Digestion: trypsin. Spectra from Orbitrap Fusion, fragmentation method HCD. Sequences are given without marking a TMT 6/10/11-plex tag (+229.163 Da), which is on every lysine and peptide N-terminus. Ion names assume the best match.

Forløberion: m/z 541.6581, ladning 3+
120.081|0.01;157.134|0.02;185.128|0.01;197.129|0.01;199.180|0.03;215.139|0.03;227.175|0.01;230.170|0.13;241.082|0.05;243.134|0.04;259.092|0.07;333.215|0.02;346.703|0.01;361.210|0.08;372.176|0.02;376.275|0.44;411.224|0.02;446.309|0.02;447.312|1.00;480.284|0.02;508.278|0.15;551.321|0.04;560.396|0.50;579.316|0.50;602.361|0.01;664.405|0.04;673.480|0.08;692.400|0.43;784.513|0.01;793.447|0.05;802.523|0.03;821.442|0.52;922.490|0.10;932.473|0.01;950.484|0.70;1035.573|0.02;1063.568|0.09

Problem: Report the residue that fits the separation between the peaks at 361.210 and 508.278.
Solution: For a gap of 147.068, the match is phenylalanine (F), with residue mass 147.068.

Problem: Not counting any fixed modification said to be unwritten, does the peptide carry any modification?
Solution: No modification to report.

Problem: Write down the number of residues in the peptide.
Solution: The peptide has 10 residues.

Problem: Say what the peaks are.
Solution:
| m/z | ion |
|---|---|
| 376.275 | y1 +K |
| 447.312 | y2 +A |
| 560.396 | y3 +L |
| 673.480 | y4 +L |
| 802.523 | y5 +E |
| 361.210 | b1 +M |
| 508.278 | b2 +F |
| 579.316 | b3 +A |
| 692.400 | b4 +L |
| 821.442 | b5 +E |
| 950.484 | b6 +E |
| 1063.568 | b7 +L |
| 784.513 | y5-H2O |
| 932.473 | b6-H2O |
| 333.215 | a1 |
| 480.284 | a2 |
| 551.321 | a3 |
| 664.405 | a4 |
| 793.447 | a5 |
| 922.490 | a6 |
| 1035.573 | a7 |
| 157.134 | internal AL-CO |
| 185.128 | internal AL |
| 199.180 | internal LL-CO |
| 215.139 | internal LE-CO |
| 227.175 | internal LL |
| 241.082 | internal EE-H2O |
| 243.134 | internal LE |
| 259.092 | internal EE |
| 372.176 | internal LEE |
| 120.081 | immonium F |
| 230.170 | intact tag |

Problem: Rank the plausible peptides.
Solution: MFALEELLAK
Conf.: 99%

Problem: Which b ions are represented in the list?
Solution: b1, b2, b3, b4, b5, b6 and b7.